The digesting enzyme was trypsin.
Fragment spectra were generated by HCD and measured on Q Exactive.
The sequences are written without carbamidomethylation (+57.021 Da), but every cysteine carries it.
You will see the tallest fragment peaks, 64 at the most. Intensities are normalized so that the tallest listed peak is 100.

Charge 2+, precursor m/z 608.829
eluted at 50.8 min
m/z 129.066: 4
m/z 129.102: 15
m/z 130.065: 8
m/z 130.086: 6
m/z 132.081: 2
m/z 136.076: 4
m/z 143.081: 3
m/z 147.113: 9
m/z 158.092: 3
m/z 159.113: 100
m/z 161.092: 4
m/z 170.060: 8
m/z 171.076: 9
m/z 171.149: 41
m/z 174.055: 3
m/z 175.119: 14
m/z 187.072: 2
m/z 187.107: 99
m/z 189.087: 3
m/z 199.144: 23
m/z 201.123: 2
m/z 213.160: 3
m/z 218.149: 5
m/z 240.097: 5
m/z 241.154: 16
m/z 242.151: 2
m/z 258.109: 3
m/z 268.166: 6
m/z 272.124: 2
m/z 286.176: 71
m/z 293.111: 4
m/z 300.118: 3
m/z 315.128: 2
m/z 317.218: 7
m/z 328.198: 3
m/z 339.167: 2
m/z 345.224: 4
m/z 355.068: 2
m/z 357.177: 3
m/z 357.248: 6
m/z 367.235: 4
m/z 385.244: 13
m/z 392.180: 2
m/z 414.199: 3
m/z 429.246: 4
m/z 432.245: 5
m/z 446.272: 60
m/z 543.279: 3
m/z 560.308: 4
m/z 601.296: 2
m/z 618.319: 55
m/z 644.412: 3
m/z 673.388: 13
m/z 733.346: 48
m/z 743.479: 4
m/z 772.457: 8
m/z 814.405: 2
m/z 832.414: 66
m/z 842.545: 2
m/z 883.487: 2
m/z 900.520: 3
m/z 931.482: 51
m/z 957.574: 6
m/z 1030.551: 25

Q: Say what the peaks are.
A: 175.119 y1, 345.224 y3, 446.272 y4, 618.319 y6, 733.346 y7, 832.414 y8, 931.482 y9, 1030.551 y10, 187.107 b2, 286.176 b3, 385.244 b4, 158.092 y1-NH3, 328.198 y3-NH3, 429.246 y4-NH3, 601.296 y6-NH3, 814.405 y8-H2O, 268.166 b3-H2O, 367.235 b4-H2O, 159.113 a2, 357.248 a4, 171.149 int(VV-CO), 199.144 int(VV), 272.124 int(VDG)

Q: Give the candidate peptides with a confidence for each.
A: SVVVVDGDTGLR
Estimated probability: 99%
Not ruled out: n/a

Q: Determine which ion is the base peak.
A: m/z: 159.113 | Ion: a2 | Description: the first 2 residues (SV), charge 1+, minus CO